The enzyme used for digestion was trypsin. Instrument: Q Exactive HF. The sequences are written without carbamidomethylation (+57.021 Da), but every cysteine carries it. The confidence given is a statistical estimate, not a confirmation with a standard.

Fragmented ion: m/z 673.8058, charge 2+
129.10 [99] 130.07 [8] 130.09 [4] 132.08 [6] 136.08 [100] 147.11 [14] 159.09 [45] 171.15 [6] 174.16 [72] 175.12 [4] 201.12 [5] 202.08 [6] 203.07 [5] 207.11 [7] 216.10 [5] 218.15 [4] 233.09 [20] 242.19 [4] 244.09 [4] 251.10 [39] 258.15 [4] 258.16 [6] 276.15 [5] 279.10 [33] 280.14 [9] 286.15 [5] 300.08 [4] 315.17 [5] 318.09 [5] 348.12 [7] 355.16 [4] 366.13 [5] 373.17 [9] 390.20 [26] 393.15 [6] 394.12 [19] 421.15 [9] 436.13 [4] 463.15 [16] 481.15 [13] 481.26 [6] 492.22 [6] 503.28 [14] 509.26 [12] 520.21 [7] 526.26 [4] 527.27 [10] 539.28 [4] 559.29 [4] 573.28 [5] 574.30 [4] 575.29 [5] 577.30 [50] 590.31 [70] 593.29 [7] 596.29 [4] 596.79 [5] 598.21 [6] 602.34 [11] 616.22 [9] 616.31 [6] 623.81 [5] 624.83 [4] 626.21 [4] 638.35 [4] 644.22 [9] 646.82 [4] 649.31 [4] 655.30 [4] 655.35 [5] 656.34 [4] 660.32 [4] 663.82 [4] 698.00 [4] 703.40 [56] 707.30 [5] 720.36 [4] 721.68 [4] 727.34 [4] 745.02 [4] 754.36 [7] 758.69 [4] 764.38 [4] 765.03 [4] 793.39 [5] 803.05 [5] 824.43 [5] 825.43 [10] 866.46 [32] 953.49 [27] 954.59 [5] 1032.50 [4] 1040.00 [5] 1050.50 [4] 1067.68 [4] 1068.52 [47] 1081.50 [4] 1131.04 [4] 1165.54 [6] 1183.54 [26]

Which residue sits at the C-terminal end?
K, that is, lysine.

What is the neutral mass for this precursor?
The expression (m/z − 1.00728) × 2 evaluates to 1345.597 Da.

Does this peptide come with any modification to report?
No, none.

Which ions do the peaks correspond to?
* 147.11 = y1
* 276.15 = y2
* 390.20 = y3
* 503.28 = y4
* 590.31 = y5
* 703.40 = y6
* 866.46 = y7
* 953.49 = y8
* 1068.52 = y9
* 1183.54 = y10
* 279.10 = b2
* 394.12 = b3
* 481.15 = b4
* 644.22 = b5
* 129.10 = y1-H2O
* 130.09 = y1-NH3
* 258.15 = y2-H2O
* 373.17 = y3-NH3
* 573.28 = y5-NH3
* 1050.50 = y9-H2O
* 1165.54 = y10-H2O
* 463.15 = b4-H2O
* 626.21 = b5-H2O
* 251.10 = a2
* 366.13 = a3
* 616.22 = a5
* 201.12 = internal-IS
* 203.07 = internal-DS
* 216.10 = internal-NE-CO
* 244.09 = internal-NE
* 300.08 = internal-DDS-H2O
* 315.17 = internal-SLN
* 318.09 = internal-DDS
* 136.08 = imm Y

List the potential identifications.
YDDSYISLNEK - very high, 99%

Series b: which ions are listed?
b2, b3, b4 and b5.

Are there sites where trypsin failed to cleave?
No.

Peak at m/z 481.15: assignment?
m/z 481.15, ion b4, the first 4 residues (YDDS), charge 1+.